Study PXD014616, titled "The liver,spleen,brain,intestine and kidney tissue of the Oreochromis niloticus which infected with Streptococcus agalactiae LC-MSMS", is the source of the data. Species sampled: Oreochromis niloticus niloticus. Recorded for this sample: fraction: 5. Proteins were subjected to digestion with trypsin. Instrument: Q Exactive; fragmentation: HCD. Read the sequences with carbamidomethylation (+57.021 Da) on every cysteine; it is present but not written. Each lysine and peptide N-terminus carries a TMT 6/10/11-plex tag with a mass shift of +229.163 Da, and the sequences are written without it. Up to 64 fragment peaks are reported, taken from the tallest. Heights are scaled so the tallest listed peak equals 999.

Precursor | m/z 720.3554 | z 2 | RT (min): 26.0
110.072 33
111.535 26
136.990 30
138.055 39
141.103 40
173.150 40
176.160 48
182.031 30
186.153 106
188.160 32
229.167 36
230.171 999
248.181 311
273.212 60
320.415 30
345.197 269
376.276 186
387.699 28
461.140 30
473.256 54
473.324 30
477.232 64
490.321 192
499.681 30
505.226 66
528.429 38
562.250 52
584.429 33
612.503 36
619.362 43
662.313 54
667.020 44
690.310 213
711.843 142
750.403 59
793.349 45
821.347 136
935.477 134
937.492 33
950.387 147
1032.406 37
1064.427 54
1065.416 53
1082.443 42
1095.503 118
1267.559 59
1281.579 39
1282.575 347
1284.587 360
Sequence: DCGQMENK - 99%
PTMs: only the fixed ones
Formula: C52[13C]8H100N14[15N]2O20S2
Mass error: +0.8 ppm
Intensity explained: 58%
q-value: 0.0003
Source protein: UBX domain protein 7 (UBXN7, A0A669CFP0)
Location: 171-178
Protein's organism: Oreochromis niloticus
Neutral mass: 1438.696 Da
Order taken from the database: none
Peak labels: 230.171: intact tag | 345.197: b1 | 376.276: y1 | 477.232: a2 | 490.321: y2 | 505.226: b2 | 562.250: b3 | 619.362: y3 | 662.313: a4 | 690.310: b4 | 711.843: prec-NH3++ | 750.403: y4 | 793.349: a5 | 821.347: b5 | 935.477: y6 | 950.387: b6 | 1064.427: b7 | 1095.503: y7